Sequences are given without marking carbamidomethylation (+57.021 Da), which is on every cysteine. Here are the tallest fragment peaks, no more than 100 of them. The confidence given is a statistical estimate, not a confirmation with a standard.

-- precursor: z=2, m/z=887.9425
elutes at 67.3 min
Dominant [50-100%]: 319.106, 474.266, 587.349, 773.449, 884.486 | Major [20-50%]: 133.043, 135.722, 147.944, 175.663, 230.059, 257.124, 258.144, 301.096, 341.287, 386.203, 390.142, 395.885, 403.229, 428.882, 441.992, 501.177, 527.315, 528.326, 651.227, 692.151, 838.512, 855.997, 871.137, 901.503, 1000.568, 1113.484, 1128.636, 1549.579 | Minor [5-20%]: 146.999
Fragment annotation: y3 +QQK 403.229 | y4 +A 474.266 | y5 +L 587.349 | y7 +SV 773.449 | y8 +Q 901.503 | y9 +V 1000.568 | y10 +Q 1128.636 | b3 +CSA 319.106 | b4 +A 390.142 | y2-17 258.144 | y3-17 386.203 | y8-17 884.486 | b2-18 230.059 | b3-18 301.096 | b5-18 501.177 | a1 133.043 | int QQ 257.124
Putative IDs:
  CSAAEQQVQSVLAQQK, 99%
Formula: C72H123N23O27S | Calculated mass: 1773.8679 Da | Mass error: +1.4 ppm | Share of listed intensity explained: 63% | Bonds covered: 9 of 15 | Protein: Plectin b (LOC115567390, A0A671WSJ2) | Position in protein: 2100-2115 | Precursor neutral mass: 1773.870 Da | Order taken from the database: C1-A3, E5-Q6, S10-V11, Q14-K16

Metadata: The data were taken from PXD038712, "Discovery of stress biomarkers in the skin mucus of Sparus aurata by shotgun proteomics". In terms of species, the sample is from Sparus aurata. The sample: material: skin mucus; treatment: hypoxia. Enzyme: trypsin. Mass spectrometer: Q Exactive.